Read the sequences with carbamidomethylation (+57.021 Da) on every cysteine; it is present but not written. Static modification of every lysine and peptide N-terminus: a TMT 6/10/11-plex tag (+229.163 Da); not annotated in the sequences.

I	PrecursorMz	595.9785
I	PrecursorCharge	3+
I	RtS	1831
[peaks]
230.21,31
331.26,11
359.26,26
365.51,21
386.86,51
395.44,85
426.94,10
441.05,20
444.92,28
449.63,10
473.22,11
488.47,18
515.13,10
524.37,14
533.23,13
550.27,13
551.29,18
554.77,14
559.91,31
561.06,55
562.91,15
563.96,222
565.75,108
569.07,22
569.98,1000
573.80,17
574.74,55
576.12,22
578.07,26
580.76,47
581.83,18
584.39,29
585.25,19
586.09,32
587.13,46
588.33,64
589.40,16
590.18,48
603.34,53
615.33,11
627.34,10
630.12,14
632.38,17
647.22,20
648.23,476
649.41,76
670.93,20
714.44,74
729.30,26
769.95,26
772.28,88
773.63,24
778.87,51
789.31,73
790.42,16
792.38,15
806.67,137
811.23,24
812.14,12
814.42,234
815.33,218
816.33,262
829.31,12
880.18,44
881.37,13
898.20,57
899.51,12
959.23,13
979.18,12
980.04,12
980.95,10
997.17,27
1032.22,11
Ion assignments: [(789.31, "y4"), (395.44, "y4^2"), (444.92, "y5^2"), (569.98, "y7^2"), (670.93, "y9^2"), (714.44, "y10^2"), (359.26, "b1"), (648.23, "b4"), (811.23, "b5"), (898.20, "b6"), (806.67, "b10^2"), (772.28, "y4-NH3"), (649.41, "b4 13C"), (790.42, "y4 13C"), (812.14, "b5 13C")]
Match: ESSDYSVPCKR (99%)
Modifications: only the fixed ones; Chemical formula: C70[13C]8H126N18[15N]2O25S; Precursor mass error: +0.2 ppm; Intensity explained: 49%; Cleavages seen: 7 of 10; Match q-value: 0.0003; Source protein: Serine-protein kinase ATM (ATM, Q13315); Residues: 376-386; Organism: Homo sapiens; Measured neutral mass: 1784.914 Da

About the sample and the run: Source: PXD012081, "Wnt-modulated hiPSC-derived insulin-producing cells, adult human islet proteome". Source species: Homo sapiens. Sample conditions: run type: fraction series; material: hiPSC-derived pancreatic endocrine cells and adult pancreatic islets (mixed in TMT pool); extract: basic pH reversed-phase peptide fraction. The peptides result from digestion with trypsin. Spectra from Orbitrap Fusion, fragmentation method CID. Fragment masses are of low resolution, good to about 0.5 m/z.